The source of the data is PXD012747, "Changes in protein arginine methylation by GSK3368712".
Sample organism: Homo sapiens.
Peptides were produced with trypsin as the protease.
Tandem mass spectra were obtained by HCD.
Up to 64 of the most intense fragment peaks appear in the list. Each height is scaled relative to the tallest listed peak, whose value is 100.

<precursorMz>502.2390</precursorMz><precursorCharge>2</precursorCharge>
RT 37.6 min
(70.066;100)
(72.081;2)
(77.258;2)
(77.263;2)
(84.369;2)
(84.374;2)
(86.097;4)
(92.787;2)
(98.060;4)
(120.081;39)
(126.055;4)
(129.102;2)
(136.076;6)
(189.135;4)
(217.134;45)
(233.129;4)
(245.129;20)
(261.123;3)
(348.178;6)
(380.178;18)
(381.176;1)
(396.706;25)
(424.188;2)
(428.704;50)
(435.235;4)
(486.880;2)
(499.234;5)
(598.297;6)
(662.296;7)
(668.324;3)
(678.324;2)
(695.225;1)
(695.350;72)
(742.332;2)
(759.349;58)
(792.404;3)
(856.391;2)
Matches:
1. FPPYYM[Oxidation]R[Methyl] (99%)
Mods: oxidation on M6 and methylation on R7; Theoretical neutral mass: 1002.4633 Da; Precursor error: +0.1 ppm; Share of listed intensity explained: 92%; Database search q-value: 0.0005; From protein: Y-box-binding protein 1 (YBX1, P67809); Precursor neutral mass: 1002.463 Da; Order not shown by the fragments: Y5-M6
Fragment matches:
y1 +R[Methyl] 189.135
y3 +YM[Oxidation] 499.234
y4 +Y 662.296
y5 +P 759.349
y5(2+) 380.178
y6(2+) +P 428.704
b2 +FP 245.129
y3-CH4SO 435.235
y4-CH4SO 598.297
y5-CH4SO 695.350
y5-CH4SO(2+) 348.178
y6-CH4SO 792.404
y6-CH4SO(2+) 396.706
a2 217.134
int PY-CO 233.129
int PY 261.123
int PYY 424.188
imm(P) 70.066
imm(F) 120.081
imm(Y) 136.076